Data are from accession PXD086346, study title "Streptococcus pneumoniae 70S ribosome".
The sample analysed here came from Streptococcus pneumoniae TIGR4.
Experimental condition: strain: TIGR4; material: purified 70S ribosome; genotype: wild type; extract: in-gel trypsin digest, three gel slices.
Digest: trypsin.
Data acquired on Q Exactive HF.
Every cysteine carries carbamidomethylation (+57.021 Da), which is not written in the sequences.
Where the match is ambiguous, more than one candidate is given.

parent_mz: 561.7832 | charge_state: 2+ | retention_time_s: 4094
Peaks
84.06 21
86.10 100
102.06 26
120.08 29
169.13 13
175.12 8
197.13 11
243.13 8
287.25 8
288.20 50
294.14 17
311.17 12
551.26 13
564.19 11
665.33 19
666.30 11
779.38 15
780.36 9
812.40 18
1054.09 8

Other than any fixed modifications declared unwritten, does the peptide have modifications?
Modifications to report: none.

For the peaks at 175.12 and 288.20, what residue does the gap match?
Between the peaks lies a gap of 113.08, matching leucine or isoleucine (L/I), for which the residue mass is 113.08.

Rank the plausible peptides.
#1 NPVFFDDLR (very strong)

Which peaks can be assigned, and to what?
y1 175.12, y2 288.20, y5 665.33, y6 812.40, b3 311.17, b3-NH3 294.14, int. PV-CO 169.13, int. PV 197.13, Imm-L/I 86.10, Imm-F 120.08

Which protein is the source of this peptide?
Competence-induced protein Ccs50 (ccs50, A0A0H2URR5), residues 301 to 309.

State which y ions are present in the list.
y1, y2, y5 and y6.